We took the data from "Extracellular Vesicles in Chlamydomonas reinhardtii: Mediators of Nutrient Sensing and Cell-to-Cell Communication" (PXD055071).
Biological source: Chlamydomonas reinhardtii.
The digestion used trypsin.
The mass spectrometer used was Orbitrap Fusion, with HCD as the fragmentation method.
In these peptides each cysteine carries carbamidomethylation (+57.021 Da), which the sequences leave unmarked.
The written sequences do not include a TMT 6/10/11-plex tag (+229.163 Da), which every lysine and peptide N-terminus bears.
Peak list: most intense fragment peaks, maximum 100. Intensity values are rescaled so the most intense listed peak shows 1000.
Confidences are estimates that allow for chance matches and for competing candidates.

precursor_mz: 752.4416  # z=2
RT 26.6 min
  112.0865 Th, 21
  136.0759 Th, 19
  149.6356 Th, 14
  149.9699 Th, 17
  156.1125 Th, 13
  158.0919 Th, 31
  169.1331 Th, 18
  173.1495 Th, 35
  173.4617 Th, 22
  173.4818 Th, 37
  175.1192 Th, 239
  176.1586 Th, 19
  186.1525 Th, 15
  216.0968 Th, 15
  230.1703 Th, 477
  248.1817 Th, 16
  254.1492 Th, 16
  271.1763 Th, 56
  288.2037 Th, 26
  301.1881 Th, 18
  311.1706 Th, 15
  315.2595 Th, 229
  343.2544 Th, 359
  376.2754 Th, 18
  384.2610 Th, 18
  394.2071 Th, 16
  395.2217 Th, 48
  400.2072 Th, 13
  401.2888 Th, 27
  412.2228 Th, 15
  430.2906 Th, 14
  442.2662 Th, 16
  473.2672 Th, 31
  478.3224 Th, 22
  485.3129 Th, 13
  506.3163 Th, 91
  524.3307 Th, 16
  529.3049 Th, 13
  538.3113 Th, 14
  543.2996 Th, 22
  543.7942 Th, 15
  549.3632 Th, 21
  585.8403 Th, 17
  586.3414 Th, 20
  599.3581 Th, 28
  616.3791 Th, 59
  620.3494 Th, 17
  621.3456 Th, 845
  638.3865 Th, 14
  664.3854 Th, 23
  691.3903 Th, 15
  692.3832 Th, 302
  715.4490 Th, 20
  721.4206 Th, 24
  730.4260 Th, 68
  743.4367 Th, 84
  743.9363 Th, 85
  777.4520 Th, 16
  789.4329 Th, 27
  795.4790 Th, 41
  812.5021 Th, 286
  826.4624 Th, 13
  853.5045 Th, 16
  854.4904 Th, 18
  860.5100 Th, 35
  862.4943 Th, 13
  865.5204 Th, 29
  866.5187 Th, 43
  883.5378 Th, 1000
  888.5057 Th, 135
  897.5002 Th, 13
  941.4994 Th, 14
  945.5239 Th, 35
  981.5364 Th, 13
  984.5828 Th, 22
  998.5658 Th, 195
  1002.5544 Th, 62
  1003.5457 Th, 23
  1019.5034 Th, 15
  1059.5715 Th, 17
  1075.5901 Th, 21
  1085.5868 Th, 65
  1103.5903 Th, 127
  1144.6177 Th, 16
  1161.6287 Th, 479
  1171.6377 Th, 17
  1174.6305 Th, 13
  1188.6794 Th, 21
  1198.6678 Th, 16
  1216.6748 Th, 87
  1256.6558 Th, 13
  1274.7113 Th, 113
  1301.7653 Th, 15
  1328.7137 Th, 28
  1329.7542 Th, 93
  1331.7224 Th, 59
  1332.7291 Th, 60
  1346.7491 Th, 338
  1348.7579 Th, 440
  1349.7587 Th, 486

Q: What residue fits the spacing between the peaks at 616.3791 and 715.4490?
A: Between the peaks lies a gap of 99.0699, matching valine (V), for which the residue mass is 99.0684.

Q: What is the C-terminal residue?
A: Arginine, written R.

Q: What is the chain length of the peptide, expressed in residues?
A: It has 12 residues.

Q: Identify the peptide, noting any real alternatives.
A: IYDAPVGGTLLR 99%

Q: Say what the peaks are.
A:
mz,ion
175.1192,y1
288.2037,y2
401.2888,y3
616.3791,y6
715.4490,y7
812.5021,y8
883.5378,y9
442.2662,y9^2
998.5658,y10
1161.6287,y11
343.2544,b1
506.3163,b2
621.3456,b3
692.3832,b4
789.4329,b5
888.5057,b6
945.5239,b7
1002.5544,b8
1103.5903,b9
1216.6748,b10
1329.7542,b11
158.0919,y1-17
271.1763,y2-17
384.2610,y3-17
485.3129,y4-17
599.3581,y6-17
795.4790,y8-17
865.5204,y9-18
866.5187,y9-17
981.5364,y10-17
1085.5868,b9-18
1198.6678,b10-18
315.2595,a1
478.3224,a2
664.3854,a4
860.5100,a6
1188.6794,a10
1301.7653,a11
743.4367,precursor-18^2
743.9363,precursor-17^2
216.0968,internal GGT
254.1492,internal PVG
311.1706,internal PVGG
412.2228,internal PVGGT
112.0865,immonium R-17
136.0759,immonium Y
230.1703,whole tag

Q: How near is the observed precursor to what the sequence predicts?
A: The theoretical m/z is 752.4403, which gives an error of +1.8 ppm.

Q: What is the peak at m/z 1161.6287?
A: m/z: 1161.6287 | Ion: y11 | Description: the last 11 residues (YDAPVGGTLLR), charge 1+